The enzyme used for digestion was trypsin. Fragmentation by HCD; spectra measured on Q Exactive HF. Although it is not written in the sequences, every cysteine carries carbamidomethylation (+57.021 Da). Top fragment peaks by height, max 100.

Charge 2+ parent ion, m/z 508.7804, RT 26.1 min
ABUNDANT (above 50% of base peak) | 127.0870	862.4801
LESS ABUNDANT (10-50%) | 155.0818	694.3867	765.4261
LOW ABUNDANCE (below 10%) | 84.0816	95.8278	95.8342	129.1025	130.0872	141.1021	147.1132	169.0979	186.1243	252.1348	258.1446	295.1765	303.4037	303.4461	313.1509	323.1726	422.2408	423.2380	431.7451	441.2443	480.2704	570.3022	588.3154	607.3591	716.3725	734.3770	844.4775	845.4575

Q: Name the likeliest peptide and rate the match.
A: GPPASGKFQK
ID confidence: near certain

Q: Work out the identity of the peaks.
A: [(84.0816, "Imm-K-NH3"), (127.0870, "a2+"), (129.1025, "y1-H2O+"), (130.0872, "y1-NH3+"), (141.1021, "int PA-CO"), (147.1132, "y1+"), (155.0818, "b2+"), (169.0979, "int PA"), (186.1243, "int GK"), (252.1348, "b3+"), (258.1446, "y2-NH3+"), (295.1765, "a4+"), (313.1509, "int PASG"), (323.1726, "b4+"), (422.2408, "y3+"), (431.7451, "y8++"), (441.2443, "int PASGK"), (480.2704, "y9++"), (588.3154, "int PASGKF"), (607.3591, "y5+"), (694.3867, "y6+"), (765.4261, "y7+"), (844.4775, "y8-H2O+"), (845.4575, "y8-NH3+"), (862.4801, "y8+")]

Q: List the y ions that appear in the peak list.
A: y1, y3, y5, y6, y7, y8 and y9.

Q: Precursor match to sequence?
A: Computed m/z 508.7798, giving +1.1 ppm error.

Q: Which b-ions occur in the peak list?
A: b2, b3 and b4.